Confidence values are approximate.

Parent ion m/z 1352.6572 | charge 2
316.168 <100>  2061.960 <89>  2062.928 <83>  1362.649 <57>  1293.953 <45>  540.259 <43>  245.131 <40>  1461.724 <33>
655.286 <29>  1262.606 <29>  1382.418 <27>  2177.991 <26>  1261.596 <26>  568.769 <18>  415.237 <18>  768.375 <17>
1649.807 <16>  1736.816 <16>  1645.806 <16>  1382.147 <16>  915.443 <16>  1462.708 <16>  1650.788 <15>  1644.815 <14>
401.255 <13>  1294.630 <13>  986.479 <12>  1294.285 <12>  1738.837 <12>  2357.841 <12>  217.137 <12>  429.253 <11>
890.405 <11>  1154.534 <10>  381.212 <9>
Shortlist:
1) IMAIVDPNNSGMVTFQAFIDFMSR (very likely, 90%)
PTMs: none; Molecular formula: C120H186N30O35S3; Precursor mass error: +5.2 ppm; Matched intensity: 62%; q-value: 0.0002; Neutral mass: 2703.300 Da; Residues whose order the peaks leave open: I1-M2, V5-D6, P7-N9, G11-M12, F15-Q16, F21-R24
Annotated peaks: 540.259 -> y4; 655.286 -> y5; 768.375 -> y6; 915.443 -> y7; 986.479 -> y8; 1261.596 -> y10; 1362.649 -> y11; 1461.724 -> y12; 1649.807 -> y14; 1736.816 -> y15; 2061.960 -> y18; 245.131 -> b2; 316.168 -> b3; 429.253 -> b4; 217.137 -> a2; 401.255 -> a4; 415.237 -> internal-MAIV; 1262.606 -> y10 13C

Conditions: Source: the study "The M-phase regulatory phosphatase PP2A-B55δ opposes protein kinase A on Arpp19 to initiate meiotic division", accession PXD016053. Sample source (organism): Xenopus laevis. Digested with trypsin. Spectra were acquired on Q Exactive Plus.